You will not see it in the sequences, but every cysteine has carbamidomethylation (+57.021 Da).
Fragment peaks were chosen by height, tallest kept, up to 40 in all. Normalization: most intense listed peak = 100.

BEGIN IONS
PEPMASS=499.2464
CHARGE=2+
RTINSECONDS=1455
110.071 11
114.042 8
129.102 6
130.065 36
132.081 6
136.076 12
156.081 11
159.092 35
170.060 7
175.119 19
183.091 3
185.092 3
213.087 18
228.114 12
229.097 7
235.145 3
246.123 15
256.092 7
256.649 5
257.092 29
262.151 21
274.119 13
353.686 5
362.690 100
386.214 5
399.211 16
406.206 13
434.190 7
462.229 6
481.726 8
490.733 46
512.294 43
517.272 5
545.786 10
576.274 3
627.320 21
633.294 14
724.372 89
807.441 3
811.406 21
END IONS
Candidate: WSPDLHSR
Reliability: 99%
Modifications: none; Molecular formula: C44H64N14O13; Calculated monoisotopic mass: 996.4777 Da; Explained intensity: 70%; Bonds covered: 7 of 7; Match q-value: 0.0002; Source protein: Glideosome-associated protein with multiple-membrane spans GAPM2B (BN1205_000130, B9PZW3); Position in protein: 304-311; Organism: Toxoplasma gondii; Observed mass: 996.478 Da; Stretches of unproven order: none
Peak labels:
ion	m/z
Imm-H	110.071
Imm-W	159.092
y1	175.119
int(SP)	185.092
int(PD)	213.087
a2	246.123
y4++	256.649
y2	262.151
b2	274.119
y6-H2O++	353.686
y6++	362.690
y3	399.211
y7++	406.206
prec-NH3++	490.733
y4	512.294
y5	627.320
y6	724.372
y7	811.406

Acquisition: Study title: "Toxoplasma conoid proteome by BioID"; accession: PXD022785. The material is from Toxoplasma gondii RH. Sample conditions: strain: RH Δku80 TATi; material: tachyzoites; treatment: biotin; dose: 150 µM; time: 24 h; medium: ED1 medium in human foreskin fibroblasts; extract: streptavidin pulldown. Proteins were proteolysed with trypsin. The mass spectrometer used for acquisition was Q Exactive.